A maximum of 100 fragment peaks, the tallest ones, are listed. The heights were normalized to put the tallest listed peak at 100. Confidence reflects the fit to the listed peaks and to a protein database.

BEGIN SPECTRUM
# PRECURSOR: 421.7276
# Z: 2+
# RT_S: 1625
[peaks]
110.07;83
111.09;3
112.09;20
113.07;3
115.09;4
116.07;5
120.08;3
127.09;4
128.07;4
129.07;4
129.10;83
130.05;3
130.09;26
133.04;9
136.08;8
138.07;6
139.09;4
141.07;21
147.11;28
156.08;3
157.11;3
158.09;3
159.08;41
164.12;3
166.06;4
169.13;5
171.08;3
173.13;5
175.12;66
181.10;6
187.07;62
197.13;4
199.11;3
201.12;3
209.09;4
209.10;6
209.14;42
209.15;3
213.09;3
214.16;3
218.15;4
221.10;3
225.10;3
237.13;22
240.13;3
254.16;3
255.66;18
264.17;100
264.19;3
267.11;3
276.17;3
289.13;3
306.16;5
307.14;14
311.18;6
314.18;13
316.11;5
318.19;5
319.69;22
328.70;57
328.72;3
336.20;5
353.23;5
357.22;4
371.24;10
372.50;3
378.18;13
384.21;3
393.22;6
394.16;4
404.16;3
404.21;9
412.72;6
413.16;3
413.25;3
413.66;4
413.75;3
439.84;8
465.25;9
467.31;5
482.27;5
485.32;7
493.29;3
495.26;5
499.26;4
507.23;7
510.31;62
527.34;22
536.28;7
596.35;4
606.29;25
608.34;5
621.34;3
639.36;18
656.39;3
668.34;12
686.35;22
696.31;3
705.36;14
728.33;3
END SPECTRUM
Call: GEEPVRR (good, 85%)
Modifications: none
Molecular formula: C34H59N13O12
Monoisotopic mass: 841.4406 Da
Error: +0.0 ppm
Measured neutral mass: 841.441 Da
Residues the ladder does not order: V5-R6
Matched peaks:
* 112.09 = R-NH3 immonium
* 157.11 = y(1)-H2O
* 158.09 = y(1)-NH3
* 159.08 = a(2)
* 169.13 = internal PV-CO
* 175.12 = y(1)
* 187.07 = b(2)
* 197.13 = internal PV
* 255.66 = y(4)-NH3^2
* 264.17 = y(4)^2
* 316.11 = b(3)
* 319.69 = y(5)-H2O^2
* 328.70 = y(5)^2
* 353.23 = internal PVR
* 384.21 = y(6)-H2O^2
* 393.22 = y(6)^2
* 412.72 = parent-H2O^2
* 413.16 = b(4)
* 482.27 = internal EPVR
* 510.31 = y(4)-NH3
* 527.34 = y(4)
* 639.36 = y(5)-NH3
* 656.39 = y(5)
* 668.34 = b(6)

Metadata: Digestion enzyme: trypsin. The measurements used Orbitrap Exploris 480 as the mass spectrometer and HCD for fragmentation.